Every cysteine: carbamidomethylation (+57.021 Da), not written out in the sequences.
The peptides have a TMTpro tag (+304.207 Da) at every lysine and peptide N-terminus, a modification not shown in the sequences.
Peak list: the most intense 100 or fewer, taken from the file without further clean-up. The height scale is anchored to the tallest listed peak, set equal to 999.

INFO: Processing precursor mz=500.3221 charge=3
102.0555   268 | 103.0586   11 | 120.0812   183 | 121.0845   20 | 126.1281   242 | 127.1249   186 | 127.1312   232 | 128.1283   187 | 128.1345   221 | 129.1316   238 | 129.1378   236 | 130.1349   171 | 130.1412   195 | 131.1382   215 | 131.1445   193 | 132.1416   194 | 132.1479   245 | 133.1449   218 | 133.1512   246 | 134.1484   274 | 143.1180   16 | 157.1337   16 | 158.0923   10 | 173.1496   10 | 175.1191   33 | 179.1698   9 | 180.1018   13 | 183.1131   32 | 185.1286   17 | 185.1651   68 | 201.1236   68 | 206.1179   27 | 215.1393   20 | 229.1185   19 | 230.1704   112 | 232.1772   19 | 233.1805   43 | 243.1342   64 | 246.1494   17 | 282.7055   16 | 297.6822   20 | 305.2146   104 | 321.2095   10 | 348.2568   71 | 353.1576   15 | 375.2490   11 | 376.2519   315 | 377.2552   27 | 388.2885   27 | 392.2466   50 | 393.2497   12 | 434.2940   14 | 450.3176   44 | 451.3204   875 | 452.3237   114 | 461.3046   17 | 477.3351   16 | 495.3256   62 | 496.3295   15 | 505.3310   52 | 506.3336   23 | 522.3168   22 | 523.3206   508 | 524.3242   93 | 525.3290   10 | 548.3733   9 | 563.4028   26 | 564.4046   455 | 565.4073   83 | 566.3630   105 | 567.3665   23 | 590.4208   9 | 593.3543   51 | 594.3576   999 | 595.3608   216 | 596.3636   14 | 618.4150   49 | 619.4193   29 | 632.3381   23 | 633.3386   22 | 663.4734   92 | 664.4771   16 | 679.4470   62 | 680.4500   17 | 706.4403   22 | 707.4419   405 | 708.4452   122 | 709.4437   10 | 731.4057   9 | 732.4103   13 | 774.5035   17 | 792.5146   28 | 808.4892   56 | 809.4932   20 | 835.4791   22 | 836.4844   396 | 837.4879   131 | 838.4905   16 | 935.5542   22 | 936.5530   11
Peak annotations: [(102.0555, "immonium E"), (103.0586, "immonium E isotope"), (120.0812, "immonium F"), (121.0845, "immonium F isotope"), (126.1281, "reporter"), (127.1249, "reporter"), (127.1312, "reporter"), (128.1283, "reporter"), (128.1345, "reporter"), (129.1316, "reporter"), (129.1378, "reporter"), (130.1349, "reporter"), (130.1412, "reporter"), (131.1382, "reporter"), (131.1445, "reporter"), (132.1416, "reporter"), (132.1479, "reporter"), (133.1449, "reporter"), (133.1512, "reporter"), (134.1484, "reporter"), (157.1337, "internal-AL-CO"), (185.1286, "internal-AL"), (201.1236, "internal-EV-CO"), (215.1393, "internal-LE-CO"), (229.1185, "internal-EV"), (243.1342, "internal-LE"), (282.7055, "y2++"), (305.2146, "cleaved tag"), (348.2568, "a1+"), (376.2519, "b1+"), (377.2552, "b1+ isotope"), (434.2940, "y1-NH3+"), (451.3204, "y1+"), (452.3237, "y1+ isotope"), (495.3256, "a2+"), (496.3295, "a2+ isotope"), (523.3206, "b2+"), (524.3242, "b2+ isotope"), (525.3290, "b2+ 2nd isotope"), (564.4046, "y2+"), (565.4073, "y2+ isotope"), (566.3630, "a3+"), (567.3665, "a3+ isotope"), (594.3576, "b3+"), (595.3608, "b3+ isotope"), (596.3636, "b3+ 2nd isotope"), (663.4734, "y3+"), (664.4771, "y3+ isotope"), (679.4470, "a4+"), (680.4500, "a4+ isotope"), (707.4419, "b4+"), (708.4452, "b4+ isotope"), (709.4437, "b4+ 2nd isotope"), (774.5035, "y4-H2O+"), (792.5146, "y4+"), (808.4892, "a5+"), (809.4932, "a5+ isotope"), (836.4844, "b5+"), (837.4879, "b5+ isotope"), (838.4905, "b5+ 2nd isotope"), (935.5542, "b6+"), (936.5530, "b6+ isotope")]
Best candidate: AFALEVIK (99%)
Modifications: only the fixed ones; Monoisotopic mass: 1497.9416 Da; Error: +1.9 ppm; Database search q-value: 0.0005; Organism: Homo sapiens; Measured neutral mass: 1497.944 Da; Stretches of unproven order: none

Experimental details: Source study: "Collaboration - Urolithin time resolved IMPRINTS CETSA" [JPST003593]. This one is from Homo sapiens. Experimental condition: strain: HEK293; material: cells; fraction: 18. The digestion used trypsin. MS2 spectra: HCD, acquired on Q Exactive.